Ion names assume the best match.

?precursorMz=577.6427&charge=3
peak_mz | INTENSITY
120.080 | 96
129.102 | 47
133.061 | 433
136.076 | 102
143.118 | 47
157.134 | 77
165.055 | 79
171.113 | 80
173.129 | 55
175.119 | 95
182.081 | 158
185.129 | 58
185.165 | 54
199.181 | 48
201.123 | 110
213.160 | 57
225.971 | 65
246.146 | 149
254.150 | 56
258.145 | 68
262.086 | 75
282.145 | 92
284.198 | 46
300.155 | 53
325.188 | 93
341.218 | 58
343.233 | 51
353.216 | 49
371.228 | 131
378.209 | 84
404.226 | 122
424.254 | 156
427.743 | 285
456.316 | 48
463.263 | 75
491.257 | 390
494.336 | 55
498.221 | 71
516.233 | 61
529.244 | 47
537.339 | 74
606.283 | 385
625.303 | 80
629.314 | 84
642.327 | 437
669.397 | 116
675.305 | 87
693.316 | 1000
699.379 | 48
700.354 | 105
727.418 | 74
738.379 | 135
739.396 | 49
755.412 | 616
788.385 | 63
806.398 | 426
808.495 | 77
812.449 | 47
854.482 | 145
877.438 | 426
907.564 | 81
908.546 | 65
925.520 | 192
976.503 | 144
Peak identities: [(175.119, "y(1)"), (404.226, "y(4)"), (491.257, "y(5)"), (606.283, "y(6)"), (693.316, "y(7)"), (806.398, "y(8)"), (877.438, "y(9)"), (976.503, "y(10)"), (262.086, "b(2)"), (529.244, "b(5)"), (642.327, "b(6)"), (755.412, "b(7)"), (854.482, "b(8)"), (925.520, "b(9)"), (675.305, "y(7)-H2O"), (788.385, "y(8)-H2O"), (625.303, "b(6)-NH3"), (738.379, "b(7)-NH3"), (727.418, "a(7)"), (143.118, "internal LG-CO"), (157.134, "internal AL-CO"), (171.113, "internal LG"), (173.129, "internal LS-CO"), (185.129, "internal AL"), (185.165, "internal IV-CO"), (201.123, "internal LS"), (213.160, "internal IV"), (284.198, "internal LGL"), (325.188, "internal NPL"), (371.228, "internal VALS"), (494.336, "internal PLGLI")]
Matches:
- M[Oxidation]NPLGLIVALSDSGTAR - secure, 99%
Molecular formula: C73H127N21O25S
Monoisotopic mass: 1729.9033 Da
Matched intensity: 65%
Bond coverage: 11 of 16
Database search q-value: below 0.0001
Order taken from the database: M1-N2, P3-G5, G14-A16

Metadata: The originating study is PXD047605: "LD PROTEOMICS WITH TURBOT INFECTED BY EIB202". Organism of origin: Scophthalmus maximus. Recorded for this sample: material: liver lipid droplets; time: 48 hours post-injection; treatment: PBS injection (control). Digestion protease: trypsin. The fragmentation method was HCD, and the measurements were made on Q Exactive HF.